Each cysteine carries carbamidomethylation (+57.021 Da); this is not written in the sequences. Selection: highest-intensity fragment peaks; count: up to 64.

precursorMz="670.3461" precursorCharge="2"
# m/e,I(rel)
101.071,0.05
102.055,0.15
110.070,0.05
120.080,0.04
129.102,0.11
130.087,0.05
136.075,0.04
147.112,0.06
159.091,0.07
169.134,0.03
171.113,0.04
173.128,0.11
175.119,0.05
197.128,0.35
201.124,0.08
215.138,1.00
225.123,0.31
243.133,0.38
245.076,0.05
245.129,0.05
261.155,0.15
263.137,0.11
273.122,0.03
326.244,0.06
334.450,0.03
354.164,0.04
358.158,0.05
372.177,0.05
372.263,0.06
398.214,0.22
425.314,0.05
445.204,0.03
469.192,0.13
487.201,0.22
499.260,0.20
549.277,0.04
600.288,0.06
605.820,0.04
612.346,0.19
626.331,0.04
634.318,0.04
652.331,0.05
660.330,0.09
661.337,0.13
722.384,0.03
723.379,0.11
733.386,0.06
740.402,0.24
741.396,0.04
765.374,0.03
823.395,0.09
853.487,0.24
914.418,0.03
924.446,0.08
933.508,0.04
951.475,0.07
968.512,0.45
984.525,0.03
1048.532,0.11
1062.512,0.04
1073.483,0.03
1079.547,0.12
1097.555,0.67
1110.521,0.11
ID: (+42.01)-SLEDLQLTHNK
Est. probability: 99%
Modifications: acetylation on the N-terminus | Molecular formula: C57H94N16O21 | Precursor mass error: -0.2 ppm | Bond coverage: 10 of 10 | Source protein: Lumican (LUM, P51884) | Protein positions: 138-148 | Protein's organism: Homo sapiens | Precursor neutral mass: 1338.678 Da
Peak assignments: a2 (215.138), y9 (1097.555), y8 (968.512), b2 (243.133), b2-H2O (225.123), y6 (740.402), y7 (853.487), b4 (487.201), y3 (398.214), y4 (499.260), y5 (612.346), y2 (261.155), a1 (102.055), precursor-H2O^2+ (661.337), b4-H2O (469.192), y6-NH3 (723.379), y1-H2O (129.102), b5 (600.288), y1 (147.112), y1-NH3 (130.087), b3 (372.177), imm. H (110.070), int. ED (245.076), int. LED (358.158), imm. Q (101.071), y9^2+ (549.277), b3-H2O (354.164), b9-NH3 (1062.512), y10^2+ (605.820)

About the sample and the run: The sample derives from Homo sapiens. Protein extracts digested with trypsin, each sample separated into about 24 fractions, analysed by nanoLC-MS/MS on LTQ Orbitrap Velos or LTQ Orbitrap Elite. The protease here was trypsin. Precursors were fragmented using HCD.